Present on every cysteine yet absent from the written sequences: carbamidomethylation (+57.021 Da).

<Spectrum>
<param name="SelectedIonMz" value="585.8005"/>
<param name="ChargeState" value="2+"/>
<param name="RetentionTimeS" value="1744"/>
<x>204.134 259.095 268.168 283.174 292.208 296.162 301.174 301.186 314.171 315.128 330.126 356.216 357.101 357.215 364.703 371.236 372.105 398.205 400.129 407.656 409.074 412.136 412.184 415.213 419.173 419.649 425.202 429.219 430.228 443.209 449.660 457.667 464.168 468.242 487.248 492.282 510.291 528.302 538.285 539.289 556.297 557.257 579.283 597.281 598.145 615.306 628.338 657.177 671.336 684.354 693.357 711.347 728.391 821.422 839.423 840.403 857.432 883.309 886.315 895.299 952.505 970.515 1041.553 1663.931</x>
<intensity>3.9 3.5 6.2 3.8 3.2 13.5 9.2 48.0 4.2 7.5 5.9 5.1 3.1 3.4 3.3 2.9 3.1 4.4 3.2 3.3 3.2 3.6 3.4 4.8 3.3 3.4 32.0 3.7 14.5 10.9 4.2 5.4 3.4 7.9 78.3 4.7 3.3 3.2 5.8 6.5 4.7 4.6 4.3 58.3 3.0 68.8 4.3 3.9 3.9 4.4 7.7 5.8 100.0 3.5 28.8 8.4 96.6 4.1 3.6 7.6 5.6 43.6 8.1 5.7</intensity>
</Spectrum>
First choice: EALELQGEPGK (confidence 0.99)
Modified residues: none | Theoretical neutral mass: 1169.5928 Da | Share of listed intensity explained: 73% | Cleavages seen: 9 of 10 | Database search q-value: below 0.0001 | Species: Bos taurus
Labelled peaks: y2 +GK 204.134, y3 +P 301.186, y4 +E 430.228, y5 +G 487.248, y6 +Q 615.306, y7 +L 728.391, y7(2+) 364.703, y8 +E 857.432, y8(2+) 429.219, y9 +L 970.515, y10 +A 1041.553, b3 +EAL 314.171, b4 +E 443.209, b5 +L 556.297, b6 +Q 684.354, y3-H2O 283.174, y8-H2O 839.423, y8-NH3 840.403, y9-H2O 952.505, b3-H2O 296.162, b4-H2O 425.202, b5-H2O 538.285, a5 528.302, int. QGE 315.128, int. LEL 356.216, int. QGEP 412.184

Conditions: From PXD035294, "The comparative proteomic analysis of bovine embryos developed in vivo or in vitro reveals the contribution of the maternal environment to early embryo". Species sampled: Bos taurus. Experimental condition: material: pool of 4 embryos; time: 8-12 cell stage. The peptides come from proteins digested with trypsin. Instrument of acquisition: timsTOF.